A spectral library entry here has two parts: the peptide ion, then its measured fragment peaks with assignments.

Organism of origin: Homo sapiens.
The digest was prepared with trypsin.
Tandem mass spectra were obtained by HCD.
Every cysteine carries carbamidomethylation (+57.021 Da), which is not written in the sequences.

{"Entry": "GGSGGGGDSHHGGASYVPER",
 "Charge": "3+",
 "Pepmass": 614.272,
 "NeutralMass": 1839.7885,
 "mz": [145.061,165.201,166.713,175.120,184.072,196.072,202.082,213.101,213.123,231.771,241.094,266.744,273.157,355.141,395.020,401.213,432.893,500.282,512.287,528.243,536.757,537.267,547.247,576.259,576.926,600.807,608.605,620.261,648.806,663.348,734.833,735.355,743.138,750.384,763.342,791.857,820.363,878.445,935.464,960.522,1072.518],
 "height": [14,8,7,21,18,8,16,13,16,8,13,9,15,10,11,86,46,15,59,16,24,14,42,24,18,13,13,12,17,40,14,16,13,21,55,73,77,18,100,15,50],
 "label": ["int. GS","","","y1","b3-H2O","","b3","","","","b4-H2O","","","b6-H2O","","y3","","y4","","y10-NH3++","y10++","","y17+++","y18+++","","","parent-NH3+++","","y12++","y5","y14++","","","y6","y15++","y16++","y17++","y8","y9","","y10"]}
Est. probability: 99%

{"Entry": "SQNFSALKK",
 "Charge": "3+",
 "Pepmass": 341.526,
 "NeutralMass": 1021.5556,
 "mz": [120.081,129.102,130.086,147.113,164.036,181.061,185.449,216.098,217.098,234.124,242.186,251.107,272.171,275.208,309.180,320.172,320.843,323.914,336.517,344.977,359.031,381.728,388.293,388.672,438.251,459.266,459.329,459.758,546.362,658.178,693.429,1024.554,1038.659],
 "height": [77,100,17,20,7,20,6,51,11,45,9,9,9,34,13,56,12,11,10,12,13,10,21,9,9,15,42,61,69,10,16,12,11],
 "label": ["imm. F","y1-H2O","y1-NH3","y1","","","","b2","","","int. LK","","","y2","","","","","","","","","y3","","","y8-H2O++","y4","y8-NH3++","y5","","y6","",""]}
Est. probability: 99%

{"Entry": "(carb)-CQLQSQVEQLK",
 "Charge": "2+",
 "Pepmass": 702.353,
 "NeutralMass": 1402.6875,
 "mz": [101.071,102.055,110.072,120.081,126.092,129.102,130.087,133.043,143.118,147.113,157.133,169.097,173.129,176.049,178.065,186.124,186.148,187.132,198.087,201.123,204.044,223.181,241.093,242.150,260.197,262.118,267.116,289.096,295.202,313.212,332.102,370.245,371.229,388.256,402.183,432.246,445.186,503.330,517.298,538.309,573.331,591.824,616.353,617.370,685.356,741.391,744.423,745.449,815.423,831.458,846.502,904.455,917.548,941.503,942.498,959.516,986.527,1032.569,1072.604,1074.593,1076.614,1145.650,1183.636,1200.662],
 "height": [13,3,8,14,17,12,8,15,35,12,9,12,5,15,6,78,14,10,5,3,35,9,9,5,9,18,3,13,22,100,42,4,6,5,5,5,13,5,14,5,4,6,10,5,3,5,5,3,5,43,10,5,12,7,17,24,4,22,19,3,21,11,5,9],
 "label": ["imm. Q","imm. E","","","","y1-H2O","y1-NH3","imm. C(cam)","","y1","","","","a1","","","","","","","b1","","","","y2","","","","","","b2","y3-H2O","y3-NH3","y3","","","b3","","y4","","","y10-H2O++","","","","","y6","","","y7","","","","y8-H2O","y8-NH3","y8","","","y9","","","","y10-NH3","y10"]}
Est. probability: 99%